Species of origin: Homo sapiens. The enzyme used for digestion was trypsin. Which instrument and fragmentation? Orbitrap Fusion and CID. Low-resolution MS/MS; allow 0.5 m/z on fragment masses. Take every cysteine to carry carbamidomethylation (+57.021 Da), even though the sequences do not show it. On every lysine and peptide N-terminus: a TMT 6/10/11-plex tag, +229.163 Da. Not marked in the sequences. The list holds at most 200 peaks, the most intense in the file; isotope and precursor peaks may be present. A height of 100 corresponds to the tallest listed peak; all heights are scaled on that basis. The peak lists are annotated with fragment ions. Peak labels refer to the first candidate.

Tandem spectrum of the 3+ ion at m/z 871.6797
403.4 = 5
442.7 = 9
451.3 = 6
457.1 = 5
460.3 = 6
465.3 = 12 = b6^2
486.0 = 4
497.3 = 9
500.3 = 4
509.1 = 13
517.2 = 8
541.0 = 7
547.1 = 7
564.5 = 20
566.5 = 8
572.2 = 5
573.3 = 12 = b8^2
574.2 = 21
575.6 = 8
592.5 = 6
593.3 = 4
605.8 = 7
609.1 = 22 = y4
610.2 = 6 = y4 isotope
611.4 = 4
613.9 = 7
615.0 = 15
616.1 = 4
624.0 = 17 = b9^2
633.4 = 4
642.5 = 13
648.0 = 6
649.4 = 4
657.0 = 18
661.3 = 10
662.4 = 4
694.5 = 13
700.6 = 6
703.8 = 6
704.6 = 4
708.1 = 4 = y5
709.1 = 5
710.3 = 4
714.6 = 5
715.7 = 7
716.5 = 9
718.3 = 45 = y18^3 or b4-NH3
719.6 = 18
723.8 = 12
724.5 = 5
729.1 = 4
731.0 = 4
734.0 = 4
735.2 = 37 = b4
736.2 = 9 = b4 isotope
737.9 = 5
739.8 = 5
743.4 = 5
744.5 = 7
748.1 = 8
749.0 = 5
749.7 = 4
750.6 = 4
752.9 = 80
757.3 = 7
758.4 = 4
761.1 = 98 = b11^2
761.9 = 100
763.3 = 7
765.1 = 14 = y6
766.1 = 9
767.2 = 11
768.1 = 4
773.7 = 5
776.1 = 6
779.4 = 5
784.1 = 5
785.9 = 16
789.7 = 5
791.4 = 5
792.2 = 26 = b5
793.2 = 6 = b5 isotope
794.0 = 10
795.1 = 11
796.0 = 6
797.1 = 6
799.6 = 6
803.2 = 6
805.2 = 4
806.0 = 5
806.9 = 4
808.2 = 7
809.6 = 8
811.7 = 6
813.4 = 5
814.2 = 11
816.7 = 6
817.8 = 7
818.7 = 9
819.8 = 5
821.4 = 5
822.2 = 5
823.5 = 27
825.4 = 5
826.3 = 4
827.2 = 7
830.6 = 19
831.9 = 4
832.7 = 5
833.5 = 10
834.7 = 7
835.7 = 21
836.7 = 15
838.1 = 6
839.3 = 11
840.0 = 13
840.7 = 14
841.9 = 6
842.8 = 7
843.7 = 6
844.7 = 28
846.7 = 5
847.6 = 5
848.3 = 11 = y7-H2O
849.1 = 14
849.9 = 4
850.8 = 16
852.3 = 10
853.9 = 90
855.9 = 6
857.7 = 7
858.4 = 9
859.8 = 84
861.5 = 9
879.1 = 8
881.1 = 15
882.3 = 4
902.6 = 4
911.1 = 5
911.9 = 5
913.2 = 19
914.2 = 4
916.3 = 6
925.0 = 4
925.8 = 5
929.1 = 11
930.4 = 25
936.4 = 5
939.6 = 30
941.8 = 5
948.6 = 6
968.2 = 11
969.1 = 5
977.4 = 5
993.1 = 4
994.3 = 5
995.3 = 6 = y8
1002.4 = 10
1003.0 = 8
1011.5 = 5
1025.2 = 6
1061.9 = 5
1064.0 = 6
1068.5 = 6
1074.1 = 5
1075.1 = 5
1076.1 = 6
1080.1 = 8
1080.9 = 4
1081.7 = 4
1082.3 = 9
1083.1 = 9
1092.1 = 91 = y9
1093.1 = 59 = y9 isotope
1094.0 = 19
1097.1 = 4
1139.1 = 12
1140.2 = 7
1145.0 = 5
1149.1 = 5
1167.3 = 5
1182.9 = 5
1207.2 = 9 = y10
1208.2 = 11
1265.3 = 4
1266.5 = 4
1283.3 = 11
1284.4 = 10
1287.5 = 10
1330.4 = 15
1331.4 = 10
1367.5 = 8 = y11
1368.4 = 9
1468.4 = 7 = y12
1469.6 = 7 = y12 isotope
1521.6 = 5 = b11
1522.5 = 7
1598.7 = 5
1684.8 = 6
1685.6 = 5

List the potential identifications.
1. CACNGHSETCDPETGVCNCR (0.99)

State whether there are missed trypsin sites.
Zero missed sites.

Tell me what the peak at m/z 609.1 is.
m/z 609.1 is due to y4, that is, the last 4 residues (CNCR), charge 1+.